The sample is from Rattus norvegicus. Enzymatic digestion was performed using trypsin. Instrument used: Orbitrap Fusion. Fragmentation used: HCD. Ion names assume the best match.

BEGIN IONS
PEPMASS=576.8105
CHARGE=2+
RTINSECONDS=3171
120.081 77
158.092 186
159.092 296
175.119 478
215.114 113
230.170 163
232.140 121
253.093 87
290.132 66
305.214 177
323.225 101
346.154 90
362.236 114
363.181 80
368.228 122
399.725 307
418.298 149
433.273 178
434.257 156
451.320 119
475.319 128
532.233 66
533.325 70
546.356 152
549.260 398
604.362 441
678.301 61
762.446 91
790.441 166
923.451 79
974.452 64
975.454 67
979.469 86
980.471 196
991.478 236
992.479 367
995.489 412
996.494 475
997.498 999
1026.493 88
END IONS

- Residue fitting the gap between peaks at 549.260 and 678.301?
  A difference of 129.041 is observed; it matches glutamate (E), residue mass 129.043.

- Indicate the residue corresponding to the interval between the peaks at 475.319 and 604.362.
  With a residue mass of 129.043, glutamate (E) matches the gap of 129.043.

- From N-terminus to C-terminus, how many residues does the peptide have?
  Residue count: 7.

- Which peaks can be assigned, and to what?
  {"175.119": "y1+", "232.140": "y2+", "363.181": "y3+", "549.260": "y4+", "678.301": "y5+", "362.236": "b1+", "475.319": "b2+", "604.362": "b3+", "790.441": "b4+", "158.092": "y1-NH3+", "215.114": "y2-NH3+", "346.154": "y3-NH3+", "532.233": "y4-NH3+", "762.446": "a4+", "159.092": "immonium W", "305.214": "whole tag"}

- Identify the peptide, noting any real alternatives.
  [TMTpro]-GLEWMGR
Confidence in the match: very strong

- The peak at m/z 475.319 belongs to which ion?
  m/z 475.319 represents b2+, namely the first 2 residues (GL), charge 1+.

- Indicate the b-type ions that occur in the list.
  b1, b2, b3 and b4.

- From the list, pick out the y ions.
  y1, y2, y3, y4 and y5.

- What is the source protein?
  Immunoglobulin V-set domain-containing protein (A0ABK0LFX0), residues 44 to 50; the same sequence is also encoded elsewhere (other genes: 7).